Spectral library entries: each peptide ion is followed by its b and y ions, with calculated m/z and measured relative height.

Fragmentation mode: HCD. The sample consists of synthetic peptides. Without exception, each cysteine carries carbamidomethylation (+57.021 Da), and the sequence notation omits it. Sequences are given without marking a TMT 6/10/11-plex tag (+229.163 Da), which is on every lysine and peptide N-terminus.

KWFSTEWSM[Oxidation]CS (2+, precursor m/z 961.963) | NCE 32
106.050 -> 1 y1
266.081 -> 55 y2
413.116 -> 18 y3
500.148 -> 11 y4
554.831 -> 15 b5++
587.428 -> 39 b1
619.353 -> 100 b6++
712.392 -> 52 b7++
755.908 -> 81 b8++
773.507 -> 15 b2
829.426 -> 10 b9++
909.441 -> 6 b10++
920.576 -> 14 b3
1007.608 -> 10 b4
1108.656 -> 10 b5
1237.698 -> 36 b6
1423.777 -> 10 b7
1510.809 -> 10 b8

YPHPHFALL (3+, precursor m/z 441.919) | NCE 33
132.102 -> 28 y1
245.186 -> 8 y2
300.679 -> 1 y5++
314.176 -> 11 b3++
362.703 -> 3 b4++
393.234 -> 17 b1
417.735 -> 38 y7++
431.232 -> 100 b5++
490.286 -> 6 b2
504.766 -> 72 b6++
540.285 -> 81 b7++
596.827 -> 5 b8++
600.350 -> 3 y5
627.345 -> 64 b3
697.403 -> 1 y6
724.398 -> 2 b4

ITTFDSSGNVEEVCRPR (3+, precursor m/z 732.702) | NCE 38
175.119 -> 25 y1
214.640 -> 3 y3++
272.172 -> 57 y2
294.655 -> 4 y4++
343.254 -> 47 b1
344.190 -> 28 y5++
408.711 -> 29 y6++
428.273 -> 7 y3
444.302 -> 29 b2
473.232 -> 15 y7++
522.766 -> 11 y8++
545.350 -> 54 b3
579.788 -> 8 y9++
588.303 -> 11 y4
608.299 -> 13 y10++
651.815 -> 7 y11++
687.372 -> 12 y5
692.418 -> 31 b4
695.331 -> 100 y12++
752.844 -> 5 y13++
807.445 -> 87 b5
816.414 -> 12 y6
826.378 -> 8 y14++
876.902 -> 10 y15++
894.477 -> 21 b6
927.426 -> 33 y16++
945.457 -> 14 y7
962.967 -> 4 b15++
981.509 -> 9 b7
1011.494 -> 10 b16++
1038.531 -> 23 b8
1044.526 -> 4 y8
1152.573 -> 27 b9
1158.568 -> 2 y9
1215.590 -> 3 y10
1251.642 -> 2 b10
1380.684 -> 3 b11
1389.654 -> 3 y12
1509.727 -> 1 b12

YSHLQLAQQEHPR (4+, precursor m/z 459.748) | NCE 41
175.119 -> 51 y1
205.119 -> 4 y3++
272.172 -> 91 y2
309.166 -> 47 b3++
365.708 -> 25 b4++
393.234 -> 33 b1
409.231 -> 35 y3
429.737 -> 100 b5++
480.266 -> 73 b2
486.279 -> 21 b6++
521.798 -> 9 b7++
538.273 -> 19 y4
585.827 -> 2 b8++
617.324 -> 62 b3
666.332 -> 13 y5
730.409 -> 21 b4
794.390 -> 6 y6
858.467 -> 6 b5
865.427 -> 11 y7
978.512 -> 3 y8

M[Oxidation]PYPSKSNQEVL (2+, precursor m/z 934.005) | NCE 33
231.170 -> 3 y2
377.206 -> 100 b1
474.258 -> 2 b2
589.836 -> 8 b6++
615.848 -> 9 y9++
633.352 -> 5 b7++
637.322 -> 21 b3
690.373 -> 9 b8++
745.906 -> 22 y11++
754.403 -> 13 b9++
818.924 -> 64 b10++
821.406 -> 1 b5
868.458 -> 50 b11++
1046.604 -> 5 y7
1133.636 -> 3 y8
1230.689 -> 37 y9
1393.752 -> 3 y10
1490.805 -> 40 y11

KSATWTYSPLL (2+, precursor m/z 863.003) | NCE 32
245.186 -> 15 y2
342.239 -> 52 y3
429.271 -> 14 y4
516.816 -> 20 b5++
567.340 -> 65 b6++
587.428 -> 9 b1
648.871 -> 52 b7++
674.460 -> 3 b2
692.387 -> 100 b8++
693.382 -> 23 y6
740.914 -> 7 b9++
745.497 -> 7 b3
797.456 -> 12 b10++
846.545 -> 12 b4
1032.624 -> 9 b5
1133.672 -> 14 b6
1296.735 -> 10 b7
1383.767 -> 13 b8

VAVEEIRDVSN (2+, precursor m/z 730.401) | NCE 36
133.061 -> 11 y1
220.093 -> 26 y2
319.161 -> 1 y3
329.239 -> 100 b1
400.276 -> 63 b2
499.344 -> 42 b3
513.811 -> 25 b7++
571.324 -> 77 b8++
590.289 -> 5 y5
620.859 -> 14 b9++
628.387 -> 46 b4
664.375 -> 32 b10++
703.373 -> 46 y6
757.429 -> 82 b5
832.416 -> 9 y7
870.513 -> 13 b6
961.458 -> 8 y8
1060.527 -> 9 y9
1131.564 -> 24 y10
1141.641 -> 1 b8

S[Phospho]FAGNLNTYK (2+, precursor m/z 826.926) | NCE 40
376.276 -> 100 y1
397.169 -> 34 b1
539.339 -> 62 y2
544.237 -> 2 b2
615.274 -> 7 b3
640.387 -> 45 y3
672.296 -> 2 b4
754.430 -> 41 y4
786.339 -> 8 b5
867.514 -> 18 y5
981.557 -> 10 y6
1038.578 -> 21 y7
1109.615 -> 13 y8
1256.684 -> 9 y9

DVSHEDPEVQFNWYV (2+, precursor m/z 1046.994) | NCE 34
281.150 -> 5 y2
345.197 -> 15 b1
444.266 -> 12 b2
505.243 -> 11 b7++
531.298 -> 11 b3
569.764 -> 88 b8++
619.299 -> 56 b9++
668.357 -> 17 b4
683.328 -> 68 b10++
756.862 -> 13 b11++
797.399 -> 27 b5
813.883 -> 20 b12++
906.923 -> 4 b13++
912.426 -> 100 b6
1009.479 -> 2 b7
1138.521 -> 17 b8
1237.590 -> 17 b9
1365.648 -> 8 b10

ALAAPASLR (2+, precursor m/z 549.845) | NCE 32
175.119 -> 67 y1
288.203 -> 7 y2
301.207 -> 39 b1
414.291 -> 24 b2
485.328 -> 39 b3
543.325 -> 32 y5
556.366 -> 100 b4
614.362 -> 20 y6
685.399 -> 38 y7
724.456 -> 30 b6
798.483 -> 49 y8
811.488 -> 41 b7
924.572 -> 20 b8